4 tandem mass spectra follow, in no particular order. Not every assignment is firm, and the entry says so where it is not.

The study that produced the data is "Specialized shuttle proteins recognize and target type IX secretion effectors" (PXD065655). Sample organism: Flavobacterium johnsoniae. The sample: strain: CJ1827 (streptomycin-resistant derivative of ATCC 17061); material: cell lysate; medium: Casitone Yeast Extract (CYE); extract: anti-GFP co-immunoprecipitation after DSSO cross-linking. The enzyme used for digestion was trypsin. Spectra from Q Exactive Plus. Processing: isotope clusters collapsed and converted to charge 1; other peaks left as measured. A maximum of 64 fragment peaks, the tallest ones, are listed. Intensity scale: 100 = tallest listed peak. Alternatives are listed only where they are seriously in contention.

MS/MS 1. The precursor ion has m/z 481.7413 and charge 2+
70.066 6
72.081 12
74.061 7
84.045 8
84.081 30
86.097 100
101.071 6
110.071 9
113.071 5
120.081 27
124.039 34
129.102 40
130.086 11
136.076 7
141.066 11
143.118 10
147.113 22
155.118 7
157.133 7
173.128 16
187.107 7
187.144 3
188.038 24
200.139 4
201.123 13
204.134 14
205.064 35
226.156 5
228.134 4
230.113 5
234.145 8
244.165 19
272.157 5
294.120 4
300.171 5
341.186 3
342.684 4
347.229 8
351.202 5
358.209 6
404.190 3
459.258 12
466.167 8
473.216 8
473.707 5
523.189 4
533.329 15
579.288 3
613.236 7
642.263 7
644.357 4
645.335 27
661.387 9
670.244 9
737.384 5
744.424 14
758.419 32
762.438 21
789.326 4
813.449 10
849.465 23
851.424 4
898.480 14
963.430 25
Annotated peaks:
- y1 +K, 147.113
- y2 +P, 244.165
- y3 +N, 358.209
- y4 +T, 459.258
- y5 +W, 645.335
- y6 +I, 758.419
- b2 +GM(ox), 205.064
- y1-H2O, 129.102
- y1-NH3, 130.086
- y2-H2O, 226.156
- b2-CH4SO, 141.066
- immonium P, 70.066
- immonium T, 74.061
- immonium K-NH3, 84.081
- immonium L/I, 86.097
Candidate peptides:
#1 GM(ox)IWTNPK, secure, 99%
PTMs: oxidation on M2 | Molecular formula: C43H67N11O12S | Bonds covered: 6 of 7 | From protein: Subtilase family protein (SAMN05444388_101751, A0A1M5H8U8) | Measured neutral mass: 961.468 Da

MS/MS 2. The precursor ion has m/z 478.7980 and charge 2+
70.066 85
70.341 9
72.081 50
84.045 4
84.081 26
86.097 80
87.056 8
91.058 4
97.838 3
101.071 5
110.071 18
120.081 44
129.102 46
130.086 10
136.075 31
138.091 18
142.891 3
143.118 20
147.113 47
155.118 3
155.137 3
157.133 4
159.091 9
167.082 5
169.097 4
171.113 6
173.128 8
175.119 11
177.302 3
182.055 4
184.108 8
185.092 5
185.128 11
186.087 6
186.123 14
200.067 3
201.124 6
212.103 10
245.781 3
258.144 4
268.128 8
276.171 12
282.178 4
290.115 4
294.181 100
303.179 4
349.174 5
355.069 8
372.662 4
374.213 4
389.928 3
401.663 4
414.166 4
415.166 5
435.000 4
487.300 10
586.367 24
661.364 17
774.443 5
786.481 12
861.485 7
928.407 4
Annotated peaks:
- y1 +R, 175.119
- y3 +GA, 303.179
- y4 +A, 374.213
- y5 +L, 487.300
- y6 +V, 586.367
- y8 +SI, 786.481
- b2 +GI, 171.113
- b3 +S, 258.144
- a2, 143.118
- immonium V, 72.081
- immonium L/I, 86.097
Candidate peptides:
#1 GISIVLAGAR, secure, 99%
PTMs: none | Molecular formula: C42H77N13O12 | Bonds covered: 7 of 9 | Measured neutral mass: 955.581 Da

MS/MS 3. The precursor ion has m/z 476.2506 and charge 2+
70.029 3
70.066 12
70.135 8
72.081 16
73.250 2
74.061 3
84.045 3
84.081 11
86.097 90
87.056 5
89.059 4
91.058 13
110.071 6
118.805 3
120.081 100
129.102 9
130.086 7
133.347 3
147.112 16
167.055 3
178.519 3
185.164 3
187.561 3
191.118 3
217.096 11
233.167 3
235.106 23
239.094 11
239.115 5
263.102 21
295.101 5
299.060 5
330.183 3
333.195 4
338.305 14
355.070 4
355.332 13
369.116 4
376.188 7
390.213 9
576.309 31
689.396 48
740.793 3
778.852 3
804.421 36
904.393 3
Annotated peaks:
- y1 +K, 147.112
- y2 +W, 333.195
- y3 +G, 390.213
- y5 +VS, 576.309
- y6 +L, 689.396
- y7 +D, 804.421
- b2 +FD, 263.102
- b3 +L, 376.188
- y1-H2O, 129.102
- y1-NH3, 130.086
- a2, 235.106
- immonium V, 72.081
- immonium K-NH3, 84.081
- immonium L/I, 86.097
- immonium F, 120.081
Candidate peptides:
#1 FDLVSGWK, secure, 99%
PTMs: none | Molecular formula: C46H66N10O12 | Bonds covered: 6 of 7 | Measured neutral mass: 950.487 Da

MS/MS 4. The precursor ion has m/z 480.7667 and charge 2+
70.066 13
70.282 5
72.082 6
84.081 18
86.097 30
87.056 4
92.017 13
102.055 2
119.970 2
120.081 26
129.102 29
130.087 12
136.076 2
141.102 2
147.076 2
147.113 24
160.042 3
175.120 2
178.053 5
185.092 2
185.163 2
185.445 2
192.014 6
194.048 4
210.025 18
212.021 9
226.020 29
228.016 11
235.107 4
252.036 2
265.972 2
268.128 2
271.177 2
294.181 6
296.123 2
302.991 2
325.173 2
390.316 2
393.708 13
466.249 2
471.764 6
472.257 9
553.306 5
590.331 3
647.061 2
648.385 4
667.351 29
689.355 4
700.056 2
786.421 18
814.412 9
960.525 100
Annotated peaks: none made
Candidate peptides: unassigned
Measured neutral mass: 959.519 Da